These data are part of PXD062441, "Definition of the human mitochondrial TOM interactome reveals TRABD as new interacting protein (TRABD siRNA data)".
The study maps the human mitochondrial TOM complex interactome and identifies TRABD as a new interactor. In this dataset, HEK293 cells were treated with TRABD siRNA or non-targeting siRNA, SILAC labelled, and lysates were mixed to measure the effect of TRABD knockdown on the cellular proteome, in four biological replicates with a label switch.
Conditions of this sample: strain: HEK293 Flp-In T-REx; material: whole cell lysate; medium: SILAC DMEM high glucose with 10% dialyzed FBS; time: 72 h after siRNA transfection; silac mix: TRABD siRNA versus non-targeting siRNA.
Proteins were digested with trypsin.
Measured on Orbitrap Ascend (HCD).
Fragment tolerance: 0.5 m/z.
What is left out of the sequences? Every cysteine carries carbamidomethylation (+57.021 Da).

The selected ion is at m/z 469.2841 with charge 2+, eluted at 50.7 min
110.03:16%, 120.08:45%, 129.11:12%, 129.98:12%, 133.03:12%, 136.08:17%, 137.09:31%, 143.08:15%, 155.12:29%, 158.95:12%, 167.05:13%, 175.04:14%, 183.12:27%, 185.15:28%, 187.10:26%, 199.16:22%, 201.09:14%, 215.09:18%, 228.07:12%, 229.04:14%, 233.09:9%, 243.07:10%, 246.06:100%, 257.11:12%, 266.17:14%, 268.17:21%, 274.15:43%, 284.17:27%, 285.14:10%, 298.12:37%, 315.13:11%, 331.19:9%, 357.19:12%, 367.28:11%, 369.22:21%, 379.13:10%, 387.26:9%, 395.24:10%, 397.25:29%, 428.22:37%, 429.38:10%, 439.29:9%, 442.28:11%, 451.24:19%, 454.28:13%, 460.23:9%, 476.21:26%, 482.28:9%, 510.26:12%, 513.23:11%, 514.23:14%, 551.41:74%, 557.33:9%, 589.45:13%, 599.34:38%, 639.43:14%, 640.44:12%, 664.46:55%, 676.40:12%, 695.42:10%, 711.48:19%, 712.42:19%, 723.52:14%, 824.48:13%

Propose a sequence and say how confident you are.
{"CIIPSVIK(+8)": "99%"}

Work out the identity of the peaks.
- y1+, 155.12
- y2+, 268.17
- y3+, 367.28
- y4+, 454.28
- y5+, 551.41
- y6+, 664.46
- b2+, 274.15
- b3+, 387.26
- y1-H2O+, 137.09
- b3-H2O+, 369.22
- a1+, 133.03
- a2+, 246.06
- p-H2O++, 460.23

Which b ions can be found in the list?
b2 and b3.